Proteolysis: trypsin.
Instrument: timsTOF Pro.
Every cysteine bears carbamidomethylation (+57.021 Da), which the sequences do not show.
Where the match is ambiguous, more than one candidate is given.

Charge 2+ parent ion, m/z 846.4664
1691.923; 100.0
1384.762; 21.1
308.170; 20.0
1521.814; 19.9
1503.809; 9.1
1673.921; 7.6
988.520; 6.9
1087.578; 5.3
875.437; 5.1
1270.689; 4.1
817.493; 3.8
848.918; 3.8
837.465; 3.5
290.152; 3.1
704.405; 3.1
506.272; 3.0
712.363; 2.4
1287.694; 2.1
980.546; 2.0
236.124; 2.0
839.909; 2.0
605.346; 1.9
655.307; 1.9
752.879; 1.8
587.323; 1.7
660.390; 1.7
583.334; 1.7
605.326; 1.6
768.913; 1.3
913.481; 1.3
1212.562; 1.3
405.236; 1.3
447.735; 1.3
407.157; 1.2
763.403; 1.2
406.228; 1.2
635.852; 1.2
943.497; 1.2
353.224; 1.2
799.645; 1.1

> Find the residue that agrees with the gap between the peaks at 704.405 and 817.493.
The gap equals 113.088 and corresponds to leucine or isoleucine (L/I), which has a residue mass of 113.084.

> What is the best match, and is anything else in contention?
1. AVHPTVVLYEAHSIR (0.99)

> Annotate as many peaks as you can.
m/z 308.170: b3+
m/z 506.272: b5+
m/z 583.334: y5+
m/z 587.323: b6-H2O+
m/z 605.346: b6+
m/z 635.852: y11-NH3++
m/z 704.405: b7+
m/z 712.363: y6+
m/z 817.493: b8+
m/z 837.465: prec-H2O++
m/z 875.437: y7+
m/z 980.546: b9+
m/z 988.520: y8+
m/z 1087.578: y9+
m/z 1270.689: y11-NH3+
m/z 1287.694: y11+
m/z 1384.762: y12+
m/z 1503.809: y13-H2O+
m/z 1521.814: y13+
m/z 1691.923: prec+

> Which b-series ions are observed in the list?
b3, b5, b6, b7, b8 and b9.

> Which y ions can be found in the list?
y5, y6, y7, y8, y9, y11, y12 and y13.

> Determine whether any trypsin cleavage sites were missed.
No, none.

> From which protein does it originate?
N-formylglutamate deformylase (CCNA_01009, A0A0H3C694), residues 137 to 151.